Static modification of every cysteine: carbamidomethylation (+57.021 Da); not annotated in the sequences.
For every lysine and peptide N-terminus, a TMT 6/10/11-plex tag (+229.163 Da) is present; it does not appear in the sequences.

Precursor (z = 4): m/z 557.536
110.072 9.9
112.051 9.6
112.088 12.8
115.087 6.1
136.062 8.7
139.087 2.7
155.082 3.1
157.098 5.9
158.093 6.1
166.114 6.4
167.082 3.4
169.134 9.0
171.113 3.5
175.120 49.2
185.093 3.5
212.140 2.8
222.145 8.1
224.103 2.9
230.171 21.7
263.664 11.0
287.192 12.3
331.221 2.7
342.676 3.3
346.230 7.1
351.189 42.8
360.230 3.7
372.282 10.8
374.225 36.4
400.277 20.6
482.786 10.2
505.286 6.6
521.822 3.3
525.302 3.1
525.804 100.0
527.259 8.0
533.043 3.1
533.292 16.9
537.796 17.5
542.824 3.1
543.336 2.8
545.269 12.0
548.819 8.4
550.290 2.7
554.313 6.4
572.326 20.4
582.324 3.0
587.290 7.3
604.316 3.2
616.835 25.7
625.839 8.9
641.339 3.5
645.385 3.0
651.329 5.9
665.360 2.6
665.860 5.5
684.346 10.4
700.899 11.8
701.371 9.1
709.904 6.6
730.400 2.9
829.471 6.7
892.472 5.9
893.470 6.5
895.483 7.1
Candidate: GSPTPSPRPGS[Phospho]PVPGSERR
ID confidence: good, 90%
Competing matches: GSPTPS[Phospho]PRPGSPVPGSERR, speculative, 5%
These differ only in where the modification sits.
Modified residues: phosphorylation on S11
Explained intensity: 45%
Backbone bonds with an ion: 9 of 18
Observed mass: 2226.115 Da
Order taken from the database: P3-T4, P5-R8, P9-G10, S11-V13, G15-E17
Identified fragments for the first candidate: y1+ at 175.120, y6++ at 351.189, b2+ at 374.225, b11-H3PO4++ at 616.835, whole tag at 230.171, b4+ at 572.326, immonium R-NH3 at 112.088, b1+ at 287.192, y6-NH3+ at 684.346, y6+ at 701.371, int. PGSER at 527.259, y5-NH3+ at 587.290, a2+ at 346.230, b8++ at 505.286, y2++ at 166.114, b4-H2O+ at 554.313, y1-NH3+ at 158.093, y6-NH3++ at 342.676, y5+ at 604.316, precursor-H3PO4++++ at 533.043, b10++ at 582.324, y2+ at 331.221, b12-H3PO4++ at 665.360

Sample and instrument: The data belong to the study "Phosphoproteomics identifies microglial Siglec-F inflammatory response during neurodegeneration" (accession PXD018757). The analysed material came from Mus musculus. Sample conditions: method: TMT labelled, phosphopeptide enrichment, LC-MS/MS. enzyme=trypsin. MS/MS fragmentation: HCD.